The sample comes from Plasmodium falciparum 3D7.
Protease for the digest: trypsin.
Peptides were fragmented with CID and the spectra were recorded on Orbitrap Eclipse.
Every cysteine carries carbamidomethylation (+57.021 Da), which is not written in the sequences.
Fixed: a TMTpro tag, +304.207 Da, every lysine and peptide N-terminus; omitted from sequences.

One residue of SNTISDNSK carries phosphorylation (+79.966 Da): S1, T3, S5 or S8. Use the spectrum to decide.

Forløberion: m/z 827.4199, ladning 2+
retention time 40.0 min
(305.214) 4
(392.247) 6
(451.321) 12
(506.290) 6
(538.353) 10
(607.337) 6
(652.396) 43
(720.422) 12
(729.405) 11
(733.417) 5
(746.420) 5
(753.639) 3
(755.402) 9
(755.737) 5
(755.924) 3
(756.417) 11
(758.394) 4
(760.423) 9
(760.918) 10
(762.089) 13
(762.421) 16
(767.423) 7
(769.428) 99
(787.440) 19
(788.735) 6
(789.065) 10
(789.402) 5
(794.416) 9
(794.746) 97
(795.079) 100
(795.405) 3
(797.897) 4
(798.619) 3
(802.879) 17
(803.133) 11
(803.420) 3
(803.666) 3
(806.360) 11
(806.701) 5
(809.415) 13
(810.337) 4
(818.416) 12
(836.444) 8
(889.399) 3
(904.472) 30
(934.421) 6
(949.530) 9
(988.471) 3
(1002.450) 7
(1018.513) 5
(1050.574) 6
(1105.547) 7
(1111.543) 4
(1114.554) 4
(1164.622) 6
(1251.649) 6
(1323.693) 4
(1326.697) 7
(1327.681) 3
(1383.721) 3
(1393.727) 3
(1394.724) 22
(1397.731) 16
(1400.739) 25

The answer is S5, corresponding to SNTIS[+79.9663]DNSK. S5 fits b3 at 607.337, b4 at 720.422 and y5 at 934.421; the alternative, T3, fails to. The signal assigned to y2 at 538.353, y3 at 652.396 and y4 at 767.423 is compatible with S5 and not with S8. The ion evidence from b1 at 392.247, b3 at 607.337 and b4 at 720.422 matches a modified S5 and not a modification on S1.

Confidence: almost certain, 99%
Fragment assignments: 305.21: tag ion; 392.25: b1; 451.32: y1; 506.29: b2; 538.35: y2; 607.34: b3; 652.40: y3; 720.42: b4; 767.42: y4; 818.42: parent-H2O^2; 836.44: y5-H3PO4; 904.47: b6-H3PO4; 934.42: y5; 949.53: y6-H3PO4; 1002.45: b6; 1018.51: b7-H3PO4; 1050.57: y7-H3PO4; 1105.55: b8-H3PO4; 1164.62: y8-H3PO4